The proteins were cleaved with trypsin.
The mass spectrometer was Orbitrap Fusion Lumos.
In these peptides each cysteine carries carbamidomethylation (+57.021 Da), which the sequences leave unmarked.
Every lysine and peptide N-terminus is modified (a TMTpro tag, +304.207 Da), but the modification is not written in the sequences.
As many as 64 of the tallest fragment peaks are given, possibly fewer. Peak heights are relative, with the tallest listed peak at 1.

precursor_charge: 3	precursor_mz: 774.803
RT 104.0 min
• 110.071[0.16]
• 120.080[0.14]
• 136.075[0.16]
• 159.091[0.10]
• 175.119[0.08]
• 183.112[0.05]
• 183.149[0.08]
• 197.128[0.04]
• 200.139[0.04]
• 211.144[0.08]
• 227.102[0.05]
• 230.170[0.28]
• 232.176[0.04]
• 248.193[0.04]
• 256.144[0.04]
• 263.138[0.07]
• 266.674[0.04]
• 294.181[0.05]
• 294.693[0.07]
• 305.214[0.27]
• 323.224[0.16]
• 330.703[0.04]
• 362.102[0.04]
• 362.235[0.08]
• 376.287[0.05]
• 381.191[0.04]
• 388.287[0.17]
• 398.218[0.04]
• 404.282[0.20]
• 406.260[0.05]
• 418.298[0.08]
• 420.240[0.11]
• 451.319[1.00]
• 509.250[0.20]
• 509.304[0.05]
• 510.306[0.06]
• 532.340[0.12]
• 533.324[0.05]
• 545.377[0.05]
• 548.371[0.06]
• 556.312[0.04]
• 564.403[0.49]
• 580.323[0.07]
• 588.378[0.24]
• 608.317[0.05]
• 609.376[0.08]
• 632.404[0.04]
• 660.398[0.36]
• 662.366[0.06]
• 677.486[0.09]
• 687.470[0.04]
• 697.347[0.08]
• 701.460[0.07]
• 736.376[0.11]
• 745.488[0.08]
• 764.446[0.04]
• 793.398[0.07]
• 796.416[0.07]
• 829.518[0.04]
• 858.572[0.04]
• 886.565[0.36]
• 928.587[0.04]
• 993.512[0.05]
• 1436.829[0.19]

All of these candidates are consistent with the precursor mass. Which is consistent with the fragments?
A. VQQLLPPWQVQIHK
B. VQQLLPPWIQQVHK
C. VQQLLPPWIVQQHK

A (VQQLLPPWQVQIHK). Count of matched b and y ions: 11 for A, 8 for B and 8 for C.

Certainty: very strong, 99%
Annotated peaks: 110.071 is imm. H; 159.091 is imm. W; 183.149 is internal-LP-28; 211.144 is internal-LP; 294.693 is y2^2; 305.214 is cleaved tag; 376.287 is a1; 381.191 is internal-PPW; 404.282 is b1; 451.319 is y1; 509.250 is internal-PPWQ; 532.340 is b2; 588.378 is y2; 608.317 is internal-PPWQV; 632.404 is a3; 660.398 is b3; 701.460 is y3; 736.376 is internal-PPWQVQ; 829.518 is y4; 858.572 is a5; 886.565 is b5; 928.587 is y5; 1436.829 is y9